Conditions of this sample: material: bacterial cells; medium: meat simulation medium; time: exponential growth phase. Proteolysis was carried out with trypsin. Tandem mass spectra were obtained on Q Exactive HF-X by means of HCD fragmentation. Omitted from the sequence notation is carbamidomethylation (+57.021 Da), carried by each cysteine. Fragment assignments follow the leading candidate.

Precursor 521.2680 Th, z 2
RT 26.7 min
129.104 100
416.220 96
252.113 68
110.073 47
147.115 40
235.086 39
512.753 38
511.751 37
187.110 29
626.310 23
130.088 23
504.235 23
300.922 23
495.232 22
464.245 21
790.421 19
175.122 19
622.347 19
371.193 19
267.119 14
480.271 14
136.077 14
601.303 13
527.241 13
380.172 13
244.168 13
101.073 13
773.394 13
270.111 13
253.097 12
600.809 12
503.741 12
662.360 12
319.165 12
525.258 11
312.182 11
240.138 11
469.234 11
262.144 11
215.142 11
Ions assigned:
y1 +K 147.115
y2 +D 262.144
y3 +G 319.165
y4 +P 416.220
y6 +FV 662.360
y7 +Q 790.421
y8++ +H 464.245
b2 +NH 252.113
b3 +Q 380.172
b4 +F 527.241
b5 +V 626.310
y1-H2O 129.104
y1-NH3 130.088
y7-NH3 773.394
b2-NH3 235.086
precursor-NH3++ 512.753
int. PGD 270.111
imm Q 101.073
imm H 110.073
Top candidate: NHQFVPGDK
Match probability: 0.99
Modifications: none
Molecular formula: C46H68N14O14
Calculated monoisotopic mass: 1040.5039 Da
Precursor error: +16.8 ppm
Share of listed intensity explained: 64%
Backbone bonds with an ion: 8 of 8
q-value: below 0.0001
Protein: GntR family transcriptional regulator (CKN69_06450, A0A2R8A3E7)
Position in protein: 18-26